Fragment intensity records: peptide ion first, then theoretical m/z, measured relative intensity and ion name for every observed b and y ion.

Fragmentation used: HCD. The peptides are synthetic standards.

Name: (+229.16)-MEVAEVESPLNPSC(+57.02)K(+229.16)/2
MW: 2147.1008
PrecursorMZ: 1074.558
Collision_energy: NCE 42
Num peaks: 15
361.2107 41 b_1+
376.2757 22 y_1+
490.2533 100 b_2+
536.3064 20 y_2+
589.3217 45 b_3+
623.3384 8 y_3+
660.3588 40 b_4+
720.3912 58 y_4+
789.4014 62 b_5+
834.4341 10 y_5+
888.4698 18 b_6+
1017.5124 13 b_7+
1044.5709 6 y_7+
1104.5444 6 b_8+
1131.6029 2 y_8+

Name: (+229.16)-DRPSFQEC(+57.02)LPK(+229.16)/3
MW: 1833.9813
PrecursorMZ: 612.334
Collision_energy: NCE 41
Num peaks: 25
237.1679 9 y_2++
251.1528 3 b_2++
343.1952 3 b_4++
345.1971 8 b_1+
376.2757 31 y_1+
416.7294 3 b_5++
473.3285 100 y_2+
480.7587 12 b_6++
501.2982 6 b_2+
545.2800 18 b_7++
586.4125 6 y_3+
625.2953 20 b_8++
667.8524 9 y_9++
681.8373 5 b_9++
685.3831 1 b_4+
745.9030 3 y_10++
746.4432 9 y_4+
832.4515 5 b_5+
875.4858 5 y_5+
960.5101 4 b_6+
1003.5444 1 y_6+
1089.5526 9 b_7+
1249.5833 4 b_8+
1334.6976 22 y_9+
1362.6674 2 b_9+

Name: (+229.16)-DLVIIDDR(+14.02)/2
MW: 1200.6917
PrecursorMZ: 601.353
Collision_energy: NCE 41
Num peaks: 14
189.1346 67 y_1+
304.1616 100 y_2+
345.1971 41 b_1+
419.1885 4 y_3+
458.2812 36 b_2+
532.2725 3 y_4+
557.3496 46 b_3+
645.3566 4 y_5+
670.4337 20 b_4+
744.4250 3 y_6+
783.5178 3 b_5+
857.5091 7 y_7+
898.5447 7 b_6+
1013.5717 2 b_7+

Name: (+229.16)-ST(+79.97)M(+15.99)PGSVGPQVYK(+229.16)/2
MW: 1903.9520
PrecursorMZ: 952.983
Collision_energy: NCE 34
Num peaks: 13
317.2022 34 b_1+
376.2757 100 y_1+
498.2162 38 b_2+
539.3391 69 y_2+
630.8611 6 y_10++
638.4075 24 y_3+
645.2516 10 b_3+
920.5403 77 y_6+
1019.6087 17 y_7+
1106.6407 10 y_8+
1163.6622 8 y_9+
1260.7150 54 y_10+
1407.7504 7 y_11+